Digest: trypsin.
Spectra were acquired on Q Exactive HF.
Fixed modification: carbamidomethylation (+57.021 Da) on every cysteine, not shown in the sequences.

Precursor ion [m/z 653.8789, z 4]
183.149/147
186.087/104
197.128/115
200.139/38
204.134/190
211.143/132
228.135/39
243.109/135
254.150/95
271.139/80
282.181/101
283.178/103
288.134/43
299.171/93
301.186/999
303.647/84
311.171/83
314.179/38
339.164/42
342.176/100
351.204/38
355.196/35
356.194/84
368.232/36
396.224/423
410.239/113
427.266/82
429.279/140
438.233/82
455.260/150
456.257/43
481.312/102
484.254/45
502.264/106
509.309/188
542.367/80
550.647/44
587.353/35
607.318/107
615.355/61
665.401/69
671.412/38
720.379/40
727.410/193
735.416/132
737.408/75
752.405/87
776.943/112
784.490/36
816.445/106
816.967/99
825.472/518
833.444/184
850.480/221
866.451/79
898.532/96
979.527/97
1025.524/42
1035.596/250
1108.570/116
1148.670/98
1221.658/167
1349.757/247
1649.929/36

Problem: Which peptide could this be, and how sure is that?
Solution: VGNALPLANIPVGTFIHNIELKPGK - 99%

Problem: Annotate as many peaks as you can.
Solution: y3 301.186; y15 2+ 825.472; int NALP 396.224; y9 1035.596; b9 850.480; y13 2+ 727.410; y2 204.134; int PLANI 509.309; b9-NH3 833.444; b5 455.260; int LP-CO 183.149; y4 429.279; int GNA 243.109; int LP 211.143; int PV 197.128; y14 2+ 776.943; int PVGTF 502.264; int NA 186.087; y3-H2O 283.178; int ALP 282.181; b4 342.176; y15-NH3 2+ 816.967; y10 1148.670; y8 898.532; int PVG 254.150; int NAL 299.171; int GNAL 356.194; a5 427.266; b5-NH3 438.233; y5 542.367; b3 271.139; b7 665.401; y15 3+ 550.647; int NI 228.135; int NI-CO 200.139; a4 314.179; y6 671.412; y15 1649.929; y7 784.490; int PVGT 355.196

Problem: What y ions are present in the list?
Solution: y2, y3, y4, y5, y6, y7, y8, y9, y10, y13, y14 and y15.